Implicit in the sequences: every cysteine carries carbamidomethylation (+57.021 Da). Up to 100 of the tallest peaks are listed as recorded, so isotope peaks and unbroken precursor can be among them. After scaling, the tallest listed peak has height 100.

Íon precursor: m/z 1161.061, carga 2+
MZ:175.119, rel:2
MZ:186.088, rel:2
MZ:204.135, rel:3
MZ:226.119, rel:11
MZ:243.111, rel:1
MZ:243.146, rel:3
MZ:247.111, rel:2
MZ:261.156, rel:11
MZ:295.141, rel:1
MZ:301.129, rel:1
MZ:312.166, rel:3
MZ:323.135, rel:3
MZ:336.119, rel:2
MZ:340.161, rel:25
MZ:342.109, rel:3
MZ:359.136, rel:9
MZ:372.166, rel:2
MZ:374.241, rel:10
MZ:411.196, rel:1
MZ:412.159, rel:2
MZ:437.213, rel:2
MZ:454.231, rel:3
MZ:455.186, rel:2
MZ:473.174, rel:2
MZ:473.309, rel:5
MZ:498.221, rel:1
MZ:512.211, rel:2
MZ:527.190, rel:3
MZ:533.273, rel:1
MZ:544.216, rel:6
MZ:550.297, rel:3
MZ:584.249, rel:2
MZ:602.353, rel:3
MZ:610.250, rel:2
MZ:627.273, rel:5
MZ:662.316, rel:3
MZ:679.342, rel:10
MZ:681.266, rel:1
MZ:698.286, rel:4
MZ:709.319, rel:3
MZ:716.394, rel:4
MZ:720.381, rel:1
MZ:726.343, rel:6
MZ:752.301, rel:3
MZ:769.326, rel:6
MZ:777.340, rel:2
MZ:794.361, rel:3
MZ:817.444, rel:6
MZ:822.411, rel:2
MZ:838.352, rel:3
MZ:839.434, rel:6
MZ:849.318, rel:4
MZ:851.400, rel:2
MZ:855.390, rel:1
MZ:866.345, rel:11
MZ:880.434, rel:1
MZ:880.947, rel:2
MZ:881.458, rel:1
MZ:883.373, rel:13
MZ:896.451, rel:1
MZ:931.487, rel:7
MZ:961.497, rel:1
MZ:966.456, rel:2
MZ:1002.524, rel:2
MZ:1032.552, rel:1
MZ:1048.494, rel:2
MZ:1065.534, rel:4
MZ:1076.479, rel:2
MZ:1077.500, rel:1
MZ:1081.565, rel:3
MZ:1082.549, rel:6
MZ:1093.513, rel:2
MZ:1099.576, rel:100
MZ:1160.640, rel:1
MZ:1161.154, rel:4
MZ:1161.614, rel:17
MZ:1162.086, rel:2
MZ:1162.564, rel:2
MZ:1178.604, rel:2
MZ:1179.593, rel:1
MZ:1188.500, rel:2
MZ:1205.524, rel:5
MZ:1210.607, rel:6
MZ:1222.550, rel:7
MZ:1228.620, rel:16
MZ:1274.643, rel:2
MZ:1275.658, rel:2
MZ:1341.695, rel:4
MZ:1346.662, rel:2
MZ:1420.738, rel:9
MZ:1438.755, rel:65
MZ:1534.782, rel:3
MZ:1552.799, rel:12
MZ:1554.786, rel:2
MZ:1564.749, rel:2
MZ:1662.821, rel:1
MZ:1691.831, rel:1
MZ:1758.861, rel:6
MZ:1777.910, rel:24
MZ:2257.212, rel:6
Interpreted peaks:
y2: 204.135
y3: 261.156
y4: 374.241
y5: 473.309
y6: 602.353
y7: 716.394
y8: 817.444
y9: 931.487
y10: 1002.524
y11: 1099.576
y11^2+: 550.297
y12: 1228.620
y13: 1341.695
y14: 1438.755
y15: 1552.799
y17: 1777.910
b2: 186.088
b3: 372.166
b5: 544.216
b7: 769.326
b8: 883.373
b10: 1093.513
b11: 1222.550
y3-H2O: 243.146
y11-H2O: 1081.565
y11-NH3: 1082.549
y12-H2O: 1210.607
y14-H2O: 1420.738
y15-H2O: 1534.782
y17-NH3^2+: 880.947
b4-NH3: 412.159
b5-NH3: 527.190
b7-NH3: 752.301
b8-NH3: 866.345
b10-NH3: 1076.479
b11-NH3: 1205.524
internal-PQ: 226.119
internal-QN: 243.111
internal-NW: 301.129
internal-PQN: 340.161
internal-WGD: 359.136
internal-PQNP: 437.213
internal-NPLE: 454.231
internal-PANTNE: 627.273
internal-PQNPLE: 679.342
Likeliest peptide: ANWGDPQNPLEPANTNEVLGGK
Conf.: firm
Elemental formula: C100H153N29O35
Matched intensity: 76%
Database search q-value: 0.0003
Protein match: Oligopeptide-binding protein OppA (oppA2, A0ABY3YZP0)
Precursor neutral mass: 2320.107 Da

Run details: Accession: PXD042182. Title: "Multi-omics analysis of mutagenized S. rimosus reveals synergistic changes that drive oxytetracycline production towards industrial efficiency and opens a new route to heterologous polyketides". The sample material stems from Streptomyces rimosus subsp. rimosus. Experimental condition: material: cells. Enzyme: trypsin. Acquired on Q Exactive HF. Peaks come from MaxQuant's processed lists, in which most multiply charged fragments are given as 1+.